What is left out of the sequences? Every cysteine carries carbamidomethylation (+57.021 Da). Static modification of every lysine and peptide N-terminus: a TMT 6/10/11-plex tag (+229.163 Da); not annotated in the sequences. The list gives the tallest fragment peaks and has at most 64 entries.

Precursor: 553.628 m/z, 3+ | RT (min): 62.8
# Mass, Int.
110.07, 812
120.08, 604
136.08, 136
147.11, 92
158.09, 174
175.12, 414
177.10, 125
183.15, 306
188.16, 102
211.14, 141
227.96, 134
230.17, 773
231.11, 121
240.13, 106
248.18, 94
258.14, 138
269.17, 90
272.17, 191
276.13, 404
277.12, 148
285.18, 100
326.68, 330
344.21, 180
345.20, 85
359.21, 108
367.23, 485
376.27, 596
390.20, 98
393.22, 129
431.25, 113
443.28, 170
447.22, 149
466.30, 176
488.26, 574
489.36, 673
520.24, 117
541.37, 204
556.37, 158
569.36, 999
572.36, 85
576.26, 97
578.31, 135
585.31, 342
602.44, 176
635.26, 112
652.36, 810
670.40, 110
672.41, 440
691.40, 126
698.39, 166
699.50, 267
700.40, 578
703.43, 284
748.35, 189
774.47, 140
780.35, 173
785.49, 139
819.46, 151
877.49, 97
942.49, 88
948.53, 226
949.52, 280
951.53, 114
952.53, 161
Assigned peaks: 175.12 y1+ +R; 520.24 y4+ +ESE; 635.26 y5+ +D; 748.35 y6+ +L; 344.21 b1+ +N; 443.28 b2+ +V; 556.37 b3+ +L; 703.43 b4+ +F; 774.47 b5+ +A; 158.09 y1-NH3+; 110.07 Imm-H; 120.08 Imm-F; 230.17 intact tag
Proposed peptide: NVLFAHLDESER
Confidence: confident
Calculated monoisotopic mass: 1657.8627 Da; Cleavages seen: 9 of 11; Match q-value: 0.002

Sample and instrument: The sample was sourced from Drosophila melanogaster. Experimental condition: material: embryos; time: 18-24 h after egg laying; extract: anti-HA immunoprecipitation; mixed conditions: BRWD3-HA IP and Oregon-R control IP, 3 replicates each. Protease used: trypsin. Mass spectrometer Orbitrap Fusion, fragmentation HCD.